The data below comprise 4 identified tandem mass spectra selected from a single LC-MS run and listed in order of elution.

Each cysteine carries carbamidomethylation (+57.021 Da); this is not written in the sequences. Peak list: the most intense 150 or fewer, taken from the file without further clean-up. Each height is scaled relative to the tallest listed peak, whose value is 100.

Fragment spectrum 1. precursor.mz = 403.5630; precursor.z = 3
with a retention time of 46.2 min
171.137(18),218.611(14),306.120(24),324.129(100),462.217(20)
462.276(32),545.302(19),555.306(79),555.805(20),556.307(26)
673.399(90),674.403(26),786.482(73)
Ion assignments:
ion	m/z
y4	545.302
y5	673.399
y6	786.482
y7(2+)	462.276
y9(2+)	555.306
internal GEH-H2O	306.120
internal GEH	324.129
y9(2+) iso1	555.805
y9(2+) iso2	556.307
y5 iso1	674.403
Top hit: VGEHLKERLQ
Match probability: 98%
Runners-up: none found
Monoisotopic mass: 1207.6673 Da | Cleavages seen: 5 of 9 | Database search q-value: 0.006

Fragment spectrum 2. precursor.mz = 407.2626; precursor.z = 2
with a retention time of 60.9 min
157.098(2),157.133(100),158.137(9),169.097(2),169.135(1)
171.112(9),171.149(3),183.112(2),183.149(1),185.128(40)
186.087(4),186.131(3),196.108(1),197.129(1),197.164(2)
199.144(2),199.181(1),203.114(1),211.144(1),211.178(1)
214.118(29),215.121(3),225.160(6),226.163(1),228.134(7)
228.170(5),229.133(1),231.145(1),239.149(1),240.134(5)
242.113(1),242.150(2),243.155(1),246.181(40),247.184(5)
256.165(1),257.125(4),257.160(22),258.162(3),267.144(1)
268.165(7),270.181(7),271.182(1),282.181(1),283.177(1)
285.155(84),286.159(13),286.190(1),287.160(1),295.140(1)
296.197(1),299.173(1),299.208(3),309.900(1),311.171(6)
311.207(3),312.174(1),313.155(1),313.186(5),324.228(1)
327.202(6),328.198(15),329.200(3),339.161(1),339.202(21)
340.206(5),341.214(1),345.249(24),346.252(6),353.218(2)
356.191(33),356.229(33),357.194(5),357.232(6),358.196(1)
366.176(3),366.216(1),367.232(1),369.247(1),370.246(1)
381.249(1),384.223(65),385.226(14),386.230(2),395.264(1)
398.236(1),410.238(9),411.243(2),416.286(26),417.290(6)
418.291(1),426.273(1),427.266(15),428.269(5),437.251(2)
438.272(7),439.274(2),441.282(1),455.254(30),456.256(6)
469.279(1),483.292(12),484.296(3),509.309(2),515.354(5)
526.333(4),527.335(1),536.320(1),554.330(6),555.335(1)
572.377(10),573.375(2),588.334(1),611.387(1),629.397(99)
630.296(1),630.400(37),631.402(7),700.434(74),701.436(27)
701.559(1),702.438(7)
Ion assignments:
ion	m/z
y2	246.181
y3	345.249
y4	416.286
y5	515.354
y6	572.377
y7	629.397
y8	700.434
b2	185.128
b3	242.150
b4	299.173
b5	398.236
b6	469.279
y2-H2O	228.170
a2	157.133
a5	370.246
a6	441.282
internal GV	157.098
internal VA	171.112
internal VV-CO	171.149
internal AGG	186.087
internal VV	199.144
internal GGV	214.118
internal GVA	228.134
internal VAV	270.181
internal AGGV	285.155
internal GVAV	327.202
internal VAVV	369.247
a2 iso1	158.137
b2 iso1	186.131
internal GGV iso1	215.121
b3 iso1	243.155
y2 iso1	247.184
internal VAV iso1	271.182
internal AGGV iso1	286.159
internal AGGV iso2	287.160
y3 iso1	346.252
y4 iso1	417.290
y4 iso2	418.291
y6 iso1	573.375
y7 iso1	630.400
y7 iso2	631.402
y8 iso1	701.436
y8 iso2	702.438
Top hit: LAGGVAVVK
Match probability: 98%
Runners-up: none found
Monoisotopic mass: 812.5120 Da | Cleavages seen: 7 of 8 | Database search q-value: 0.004

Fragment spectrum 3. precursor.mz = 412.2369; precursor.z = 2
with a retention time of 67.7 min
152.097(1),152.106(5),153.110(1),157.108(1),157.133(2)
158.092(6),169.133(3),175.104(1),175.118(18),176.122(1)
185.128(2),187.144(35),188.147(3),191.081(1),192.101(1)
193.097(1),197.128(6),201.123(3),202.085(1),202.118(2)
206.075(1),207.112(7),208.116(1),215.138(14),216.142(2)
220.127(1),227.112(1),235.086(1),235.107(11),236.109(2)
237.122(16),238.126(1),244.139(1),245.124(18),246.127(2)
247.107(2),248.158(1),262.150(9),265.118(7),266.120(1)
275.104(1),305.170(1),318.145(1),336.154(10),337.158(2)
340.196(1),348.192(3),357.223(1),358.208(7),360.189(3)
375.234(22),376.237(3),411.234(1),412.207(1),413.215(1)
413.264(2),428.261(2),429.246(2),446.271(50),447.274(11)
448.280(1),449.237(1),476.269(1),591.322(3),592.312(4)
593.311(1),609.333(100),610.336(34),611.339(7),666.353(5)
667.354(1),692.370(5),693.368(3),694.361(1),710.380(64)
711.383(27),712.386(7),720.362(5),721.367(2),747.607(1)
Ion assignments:
ion	m/z
y1	175.118
y2	262.150
y3	375.234
y4	446.271
y5	609.333
y5(2+)	305.170
y6	710.380
b2	215.138
b4	449.237
y1-H2O	157.108
y1-NH3	158.092
y2-H2O	244.139
y2-NH3	245.124
y3-H2O	357.223
y3-NH3	358.208
y4-H2O	428.261
y4-NH3	429.246
y5-H2O	591.322
y5-NH3	592.312
y6-H2O	692.370
b2-H2O	197.128
b3-H2O	360.189
a2	187.144
internal AI-CO	157.133
internal AI	185.128
internal IS	201.123
internal YA-CO	207.112
internal YA	235.107
internal TY-CO	237.122
internal TY-H2O	247.107
internal TY	265.118
internal TYA-H2O	318.145
internal TYA	336.154
internal YAI	348.192
y1 iso1	176.122
a2 iso1	188.147
internal YA-CO iso1	208.116
b2 iso1	216.142
internal YA iso1	236.109
internal TY-CO iso1	238.126
y2-NH3 iso1	246.127
internal TY iso1	266.120
internal TYA iso1	337.158
y3 iso1	376.237
y4 iso1	447.274
y4 iso2	448.280
y5-NH3 iso1	593.311
y5 iso1	610.336
y5 iso2	611.339
y6-H2O iso1	693.368
y6 iso1	711.383
y6 iso2	712.386
Top hit: LTYAISR
Match probability: 98%
Runners-up: none found
Monoisotopic mass: 822.4600 Da | Cleavages seen: 6 of 6 | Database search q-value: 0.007

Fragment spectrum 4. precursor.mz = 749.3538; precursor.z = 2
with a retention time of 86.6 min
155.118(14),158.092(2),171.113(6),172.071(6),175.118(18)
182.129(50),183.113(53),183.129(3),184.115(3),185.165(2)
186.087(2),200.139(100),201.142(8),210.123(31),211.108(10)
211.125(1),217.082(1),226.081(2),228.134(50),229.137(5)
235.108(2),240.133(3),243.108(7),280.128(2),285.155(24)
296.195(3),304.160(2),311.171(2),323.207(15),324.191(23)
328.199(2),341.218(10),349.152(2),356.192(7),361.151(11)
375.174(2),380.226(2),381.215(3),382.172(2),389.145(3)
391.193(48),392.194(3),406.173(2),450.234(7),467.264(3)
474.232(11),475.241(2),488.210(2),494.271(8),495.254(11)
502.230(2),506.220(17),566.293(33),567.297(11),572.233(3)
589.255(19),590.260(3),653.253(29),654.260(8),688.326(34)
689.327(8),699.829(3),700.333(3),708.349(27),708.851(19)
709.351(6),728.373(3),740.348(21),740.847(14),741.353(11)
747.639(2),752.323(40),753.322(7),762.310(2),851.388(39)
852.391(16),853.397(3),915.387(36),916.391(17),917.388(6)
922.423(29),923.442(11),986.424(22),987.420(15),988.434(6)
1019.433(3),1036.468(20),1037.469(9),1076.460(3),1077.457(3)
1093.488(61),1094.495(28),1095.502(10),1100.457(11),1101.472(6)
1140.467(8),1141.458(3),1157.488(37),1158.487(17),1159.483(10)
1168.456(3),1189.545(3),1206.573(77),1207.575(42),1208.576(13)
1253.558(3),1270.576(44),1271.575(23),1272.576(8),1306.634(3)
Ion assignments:
ion	m/z
y1	175.118
y2	304.160
y3	391.193
y8	986.424
y9	1100.457
y10	1157.488
y11	1270.576
b2	228.134
b3	341.218
b9	1036.468
y1-NH3	158.092
y8-CH4SO	922.423
y10-CH4SO	1093.488
y10-NH3	1140.467
y11-CH4SO	1206.573
y11-NH3	1253.558
b2-H2O	210.123
b2-NH3	211.108
b3-H2O	323.207
b3-NH3	324.191
b4-H2O	380.226
b4-NH3	381.215
b5-H2O	494.271
b5-NH3	495.254
a2	200.139
p-H2O(2+)	740.348
internal LG	171.113
internal GN	172.071
internal SE	217.082
internal LGN	285.155
a2 iso1	201.142
b2-H2O iso1	211.125
b2 iso1	229.137
y3 iso1	392.194
p-H2O(2+) iso1	740.847
p-H2O(2+) iso2	741.353
y8 iso1	987.420
b9 iso1	1037.469
y10-CH4SO iso1	1094.495
y10-CH4SO iso2	1095.502
y10 iso1	1158.487
y10 iso2	1159.483
y11-CH4SO iso1	1207.575
y11-CH4SO iso2	1208.576
y11 iso1	1271.575
y11 iso2	1272.576
Top hit: QVLGNDYVM(+15.99)ASER
Match probability: 99%
Runners-up: none found
Monoisotopic mass: 1496.6929 Da | Cleavages seen: 8 of 12 | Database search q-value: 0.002

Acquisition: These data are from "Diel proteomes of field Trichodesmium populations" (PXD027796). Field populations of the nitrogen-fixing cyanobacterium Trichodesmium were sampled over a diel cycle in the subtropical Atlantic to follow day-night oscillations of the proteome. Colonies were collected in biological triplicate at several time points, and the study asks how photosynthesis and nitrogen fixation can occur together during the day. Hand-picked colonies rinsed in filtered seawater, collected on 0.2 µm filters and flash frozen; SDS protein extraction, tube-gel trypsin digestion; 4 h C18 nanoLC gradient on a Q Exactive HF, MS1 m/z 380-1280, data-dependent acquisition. Experimental condition: organism: Trichodesmium; material: colonies of mixed morphology; setting: open ocean surface, subtropical Atlantic; extract: SDS protein extract, tryptic digest. Protease for the digest: trypsin. Data acquired on Q Exactive HF.